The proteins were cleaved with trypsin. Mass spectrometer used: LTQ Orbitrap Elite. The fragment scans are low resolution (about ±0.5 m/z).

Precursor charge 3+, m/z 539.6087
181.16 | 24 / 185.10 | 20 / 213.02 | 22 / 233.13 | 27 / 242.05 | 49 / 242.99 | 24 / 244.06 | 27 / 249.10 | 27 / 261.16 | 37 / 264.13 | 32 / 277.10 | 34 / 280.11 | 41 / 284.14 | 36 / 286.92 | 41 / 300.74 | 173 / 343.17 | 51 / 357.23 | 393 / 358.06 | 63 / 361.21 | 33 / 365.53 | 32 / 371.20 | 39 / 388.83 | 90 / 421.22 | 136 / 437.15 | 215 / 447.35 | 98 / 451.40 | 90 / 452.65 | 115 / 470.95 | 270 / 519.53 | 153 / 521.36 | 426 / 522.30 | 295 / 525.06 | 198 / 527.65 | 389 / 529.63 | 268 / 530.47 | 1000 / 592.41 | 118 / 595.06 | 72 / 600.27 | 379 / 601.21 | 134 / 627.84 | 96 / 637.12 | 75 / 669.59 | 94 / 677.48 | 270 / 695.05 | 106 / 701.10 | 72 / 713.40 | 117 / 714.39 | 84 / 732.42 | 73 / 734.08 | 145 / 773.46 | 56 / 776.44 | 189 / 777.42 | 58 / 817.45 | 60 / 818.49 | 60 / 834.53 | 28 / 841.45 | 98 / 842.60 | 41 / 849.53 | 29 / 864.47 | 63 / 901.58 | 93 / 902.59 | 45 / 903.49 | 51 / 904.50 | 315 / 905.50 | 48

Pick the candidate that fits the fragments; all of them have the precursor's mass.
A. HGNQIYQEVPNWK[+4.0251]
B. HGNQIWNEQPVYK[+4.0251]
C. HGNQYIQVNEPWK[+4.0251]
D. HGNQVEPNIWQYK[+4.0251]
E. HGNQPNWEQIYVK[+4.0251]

The answer is HGNQYIQVNEPWK[+4.0251], option C. Matched b and y ions per candidate: 11 for A, 2 for B, 16 for C, 4 for D and 4 for E.

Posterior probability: 0.99
Matched peaks: 300.74 [b(5)++]; 357.23 [b(6)++]; 388.83 [y(6)++]; 421.22 [b(7)++]; 437.15 [b(4)+]; 452.65 [y(7)++]; 470.95 [b(8)++]; 527.65 [b(9)++]; 592.41 [b(10)++]; 600.27 [b(5)+]; 601.21 [b(5)+ iso1]; 677.48 [y(5)+]; 713.40 [b(6)+]; 734.08 [b(12)++]; 776.44 [y(6)+]; 777.42 [y(6)+ iso1]; 841.45 [b(7)+]; 842.60 [b(7)+ iso1]; 904.50 [y(7)+]; 905.50 [y(7)+ iso1]